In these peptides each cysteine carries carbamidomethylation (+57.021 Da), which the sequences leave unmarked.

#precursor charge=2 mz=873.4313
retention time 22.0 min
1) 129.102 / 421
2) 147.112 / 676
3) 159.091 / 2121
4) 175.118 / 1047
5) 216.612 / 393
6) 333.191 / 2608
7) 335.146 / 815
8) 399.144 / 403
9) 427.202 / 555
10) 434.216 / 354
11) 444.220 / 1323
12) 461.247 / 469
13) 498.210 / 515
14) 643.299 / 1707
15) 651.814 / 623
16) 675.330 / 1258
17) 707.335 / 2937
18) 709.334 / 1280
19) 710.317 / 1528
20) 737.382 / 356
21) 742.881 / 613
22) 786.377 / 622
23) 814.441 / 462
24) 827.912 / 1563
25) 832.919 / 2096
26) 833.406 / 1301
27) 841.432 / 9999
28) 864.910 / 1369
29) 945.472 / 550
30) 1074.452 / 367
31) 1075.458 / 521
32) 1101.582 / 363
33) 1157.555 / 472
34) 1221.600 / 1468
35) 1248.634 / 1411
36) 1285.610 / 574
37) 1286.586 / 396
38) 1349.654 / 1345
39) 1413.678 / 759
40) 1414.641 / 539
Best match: M[Oxidation]NHVFRPTSAQQWK (0.99)
Mods: oxidation on M1
Formula: C77H116N24O21S
Calculated monoisotopic mass: 1744.8468 Da
Share of listed intensity explained: 67%
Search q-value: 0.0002
Protein: Metallo-beta-lactamase domain-containing protein (FRAAL1967, Q0RPB6)
Position in protein: 218-231
Observed mass: 1744.848 Da
Identified fragments:
129.10 → y1-H2O+
147.11 → y1+
159.09 → immonium W
333.19 → y2+
335.15 → b3-CH4SO+
399.14 → b3+
434.22 → b4-CH4SO+
444.22 → y3-NH3+
461.25 → y3+
498.21 → b4+
643.30 → b11++
707.34 → b12++
737.38 → b6-CH4SO+
742.88 → y12++
841.43 → precursor-CH4SO++
864.91 → precursor-NH3++
945.47 → y8+
1101.58 → y9+
1157.56 → b10+
1221.60 → b11-CH4SO+
1248.63 → y10+
1285.61 → b11+
1413.68 → b12+

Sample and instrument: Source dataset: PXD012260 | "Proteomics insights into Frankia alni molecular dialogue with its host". Organism: Frankia alni ACN14a. Experimental condition: strain: ACN14a. Proteins were subjected to digestion with trypsin. Instrument: Q Exactive.